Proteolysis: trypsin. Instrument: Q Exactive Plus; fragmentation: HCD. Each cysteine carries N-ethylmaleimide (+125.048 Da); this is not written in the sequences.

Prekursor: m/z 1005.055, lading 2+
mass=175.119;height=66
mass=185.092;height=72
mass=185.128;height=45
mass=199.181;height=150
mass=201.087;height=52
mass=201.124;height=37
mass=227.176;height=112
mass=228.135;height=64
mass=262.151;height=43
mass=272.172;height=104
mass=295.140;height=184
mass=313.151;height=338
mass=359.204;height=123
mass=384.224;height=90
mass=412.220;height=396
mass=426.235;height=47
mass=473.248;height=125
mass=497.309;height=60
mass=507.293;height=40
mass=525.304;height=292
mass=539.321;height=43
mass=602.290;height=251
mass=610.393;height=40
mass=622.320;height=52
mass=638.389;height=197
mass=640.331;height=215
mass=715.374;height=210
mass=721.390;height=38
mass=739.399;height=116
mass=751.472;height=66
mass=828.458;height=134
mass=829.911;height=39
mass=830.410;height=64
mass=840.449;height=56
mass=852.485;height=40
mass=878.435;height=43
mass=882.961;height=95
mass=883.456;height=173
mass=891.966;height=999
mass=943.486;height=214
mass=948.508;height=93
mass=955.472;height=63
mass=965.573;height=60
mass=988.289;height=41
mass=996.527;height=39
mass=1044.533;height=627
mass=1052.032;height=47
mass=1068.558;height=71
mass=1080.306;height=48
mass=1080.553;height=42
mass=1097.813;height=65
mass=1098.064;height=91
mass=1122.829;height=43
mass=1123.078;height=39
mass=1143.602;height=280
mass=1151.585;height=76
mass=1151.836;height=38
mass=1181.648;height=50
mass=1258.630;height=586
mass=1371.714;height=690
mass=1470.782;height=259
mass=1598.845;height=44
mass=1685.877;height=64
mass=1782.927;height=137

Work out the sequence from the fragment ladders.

The precursor ion (m/z 1005.055, charge 2+) has a neutral mass of 2008.095 Da.

y series, C-terminal end first, starting from the mass of water plus a proton (19.018):
y1 175.119: +156.101 = R
y2 272.172: +97.053 = P
y3 359.204: +87.032 = S
y4 473.248: +114.044 = N
y5 602.290: +129.042 = E
y6 715.374: +113.084 = L/I
y7 828.458: +113.084 = L/I
y8 943.486: +115.028 = D
y9 1044.533: +101.047 = T
y10 1143.602: +99.069 = V
y11 1258.630: +115.028 = D
y12 1371.714: +113.084 = L/I
y13 1470.782: +99.068 = V
y14 1598.845: +128.063 = Q
y15 1685.877: +87.032 = S
y16 1782.927: +97.050 = P
How far from the last y ion to MH+? 226.18 = a gap consistent with L/I + L/I

Start at 1.007 (a proton) and follow the b series from the N-terminus:
b2 227.176: +226.169 = a gap consistent with L/I + L/I
b(n) 539.321: +312.145 = a gap that this step does not resolve
b(n) 638.389: +99.068 = V
b(n) 751.472: +113.083 = L/I
b(n) 965.573: +214.101 = a gap that could be D + V
b(n) 1181.648: +216.075 = a gap that could be D + T, or E + S

Result: [gap 226.169]PSQVLDVTDLLENSPR, incomplete where a mass is shown. L is written for L/I.

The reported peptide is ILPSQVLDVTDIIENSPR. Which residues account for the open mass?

226.169 Da is IL, whose residues add up to 226.168.
Calculated mass 2008.084 Da; observed 2008.095 Da.

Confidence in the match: very strong, 99%
Matched peaks: 175.119 -> y1; 185.092 -> internal PS; 199.181 -> a2; 201.124 -> internal VT; 227.176 -> b2; 228.135 -> internal QV; 272.172 -> y2; 295.140 -> internal PSQ-18; 313.151 -> internal PSQ; 359.204 -> y3; 412.220 -> internal PSQV; 426.235 -> internal LPSQ; 473.248 -> y4; 525.304 -> internal PSQVL; 539.321 -> b5; 602.290 -> y5; 610.393 -> a6; 638.389 -> b6; 640.331 -> internal PSQVLD; 715.374 -> y6; 751.472 -> b7; 828.458 -> y7; 882.961 -> y16-18^2; 883.456 -> y16-17^2; 891.966 -> y16^2; 943.486 -> y8; 948.508 -> y17^2; 965.573 -> b9; 1044.533 -> y9; 1143.602 -> y10; 1181.648 -> b11; 1258.630 -> y11; 1371.714 -> y12; 1470.782 -> y13; 1598.845 -> y14; 1685.877 -> y15; 1782.927 -> y16